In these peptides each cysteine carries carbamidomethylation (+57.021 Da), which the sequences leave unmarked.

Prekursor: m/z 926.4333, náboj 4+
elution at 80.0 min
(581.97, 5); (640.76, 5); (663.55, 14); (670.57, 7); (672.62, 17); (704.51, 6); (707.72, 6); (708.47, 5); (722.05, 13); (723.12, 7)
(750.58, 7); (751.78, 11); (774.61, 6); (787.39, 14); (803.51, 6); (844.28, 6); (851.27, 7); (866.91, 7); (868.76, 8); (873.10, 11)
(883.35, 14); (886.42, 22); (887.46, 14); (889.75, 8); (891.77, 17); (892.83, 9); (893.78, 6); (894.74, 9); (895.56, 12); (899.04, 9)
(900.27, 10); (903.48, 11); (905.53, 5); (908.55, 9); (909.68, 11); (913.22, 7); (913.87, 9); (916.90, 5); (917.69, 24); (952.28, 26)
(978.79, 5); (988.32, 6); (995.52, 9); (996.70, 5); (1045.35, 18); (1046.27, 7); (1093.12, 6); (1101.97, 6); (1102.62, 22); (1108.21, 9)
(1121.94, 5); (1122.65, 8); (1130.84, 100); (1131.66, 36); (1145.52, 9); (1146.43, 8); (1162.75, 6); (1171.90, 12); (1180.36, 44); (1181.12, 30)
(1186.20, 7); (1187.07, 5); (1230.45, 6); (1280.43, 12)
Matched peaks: y7 at 909.68; y14²⁺ at 895.56; y16²⁺ +WN at 1045.35; y17²⁺ +N at 1102.62; y18²⁺ +G at 1130.84; y19²⁺ +V at 1180.36; b7 at 886.42; b10 +PCS at 1230.45; b11²⁺ +L at 672.62; b12²⁺ +V at 722.05; b15²⁺ +GNW at 900.27; b7 M+1 at 887.46
Peptide matches:
* LHLDEDYPCSLVGNWNTWYGEQ(+0.98)DQAVHLWR (30%)
* LHLDEDYPCSLVGNWN(+0.98)TWYGEQDQAVHLWR (25%)
* LHLDEDYPCSLVGNWNTWYGEQDQAVHLWR as its M+1 isotope (15%)
* LHLDEDYPCSLVGNWNTWYGEQDQ(+0.98)AVHLWR (10%)
* none of these (20%)

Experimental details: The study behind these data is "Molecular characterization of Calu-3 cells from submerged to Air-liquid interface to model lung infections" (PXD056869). The biological source of the sample is Homo sapiens. Experimental condition: strain: Calu-3; material: lung epithelial cells. enzyme=trypsin. Mass spectrometer LTQ Orbitrap Velos, fragmentation CID. Fragment masses are of low resolution, good to about 0.5 m/z.